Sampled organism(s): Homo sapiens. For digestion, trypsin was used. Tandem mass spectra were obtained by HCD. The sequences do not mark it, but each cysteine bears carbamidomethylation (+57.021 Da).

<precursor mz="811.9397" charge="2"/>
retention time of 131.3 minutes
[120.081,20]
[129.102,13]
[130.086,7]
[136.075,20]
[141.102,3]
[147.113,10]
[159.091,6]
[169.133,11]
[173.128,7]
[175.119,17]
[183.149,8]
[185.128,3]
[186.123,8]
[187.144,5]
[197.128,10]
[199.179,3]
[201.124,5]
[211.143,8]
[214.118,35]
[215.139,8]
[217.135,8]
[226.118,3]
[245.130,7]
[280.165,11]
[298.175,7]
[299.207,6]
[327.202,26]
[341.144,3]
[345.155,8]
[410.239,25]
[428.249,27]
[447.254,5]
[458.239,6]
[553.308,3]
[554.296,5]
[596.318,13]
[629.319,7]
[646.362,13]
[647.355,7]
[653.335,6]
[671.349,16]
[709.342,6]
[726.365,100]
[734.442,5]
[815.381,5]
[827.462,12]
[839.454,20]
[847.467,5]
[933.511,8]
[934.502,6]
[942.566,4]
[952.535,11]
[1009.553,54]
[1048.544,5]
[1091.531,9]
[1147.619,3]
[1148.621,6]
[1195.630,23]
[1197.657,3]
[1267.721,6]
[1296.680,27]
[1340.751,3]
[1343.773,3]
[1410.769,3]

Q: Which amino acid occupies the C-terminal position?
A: Arginine [R].

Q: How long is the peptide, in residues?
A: Its length is 14 residues.

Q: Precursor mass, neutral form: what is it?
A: Result 1621.865 Da; calc: (m/z − 1.00728) × 2.

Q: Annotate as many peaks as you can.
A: y1 175.12, y5 629.32, y6 726.37, y7 839.45, y8 952.54, y9 1009.55, y10 1195.63, y11 1296.68, b2 214.12, b3 327.20, b4 428.25, b6 671.35, y6-17 709.34, b4-18 410.24, b5-18 596.32, b6-18 653.34, a2 186.12, a3 299.21, int. LP-28 183.15, int. IT-28 187.14, int. IT-18 197.13, int. LP 211.14, int. IT 215.14, int. TWG 345.16, int. ITWG 458.24, imm Y 136.08, imm W 159.09

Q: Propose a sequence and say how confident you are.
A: (carb)-GIITWGLLPGPYHR [0.99]

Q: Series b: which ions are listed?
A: b2, b3, b4 and b6.

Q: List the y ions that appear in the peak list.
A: y1, y5, y6, y7, y8, y9, y10 and y11.

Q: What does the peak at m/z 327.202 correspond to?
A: That's b3 at m/z 327.202, in other words the first 3 residues (GII), charge 1+.

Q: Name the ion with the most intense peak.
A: m/z 726.365 is labelled y6, which refers to the last 6 residues (PGPYHR), charge 1+.